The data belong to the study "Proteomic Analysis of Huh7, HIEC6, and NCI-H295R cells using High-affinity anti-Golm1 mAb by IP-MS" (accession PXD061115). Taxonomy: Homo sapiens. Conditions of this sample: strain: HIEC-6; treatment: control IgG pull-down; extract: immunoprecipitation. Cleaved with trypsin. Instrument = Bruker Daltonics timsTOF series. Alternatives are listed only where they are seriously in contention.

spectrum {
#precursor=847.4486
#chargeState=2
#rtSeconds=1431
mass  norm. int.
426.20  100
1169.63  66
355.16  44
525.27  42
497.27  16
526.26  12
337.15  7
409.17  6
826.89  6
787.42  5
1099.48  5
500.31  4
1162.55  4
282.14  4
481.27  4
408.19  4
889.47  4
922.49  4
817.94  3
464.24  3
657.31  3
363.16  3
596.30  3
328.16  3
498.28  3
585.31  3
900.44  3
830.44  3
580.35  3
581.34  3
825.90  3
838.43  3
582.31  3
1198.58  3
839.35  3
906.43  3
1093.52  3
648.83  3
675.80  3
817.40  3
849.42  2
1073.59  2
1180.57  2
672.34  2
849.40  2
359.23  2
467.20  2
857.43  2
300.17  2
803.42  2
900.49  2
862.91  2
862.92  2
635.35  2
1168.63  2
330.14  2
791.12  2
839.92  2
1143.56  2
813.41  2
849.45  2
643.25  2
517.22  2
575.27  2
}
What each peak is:
b3-H2O	337.15
b3	355.16
b4-H2O	408.19
b4-NH3	409.17
b4	426.20
a5	497.27
b5	525.27
y7	787.42
b9-H2O	889.47
y8	900.49
y11	1169.63
Peptide call: (+26.02)-EAQAVPATLPELEATK, possible
Neutral mass: 1692.883 Da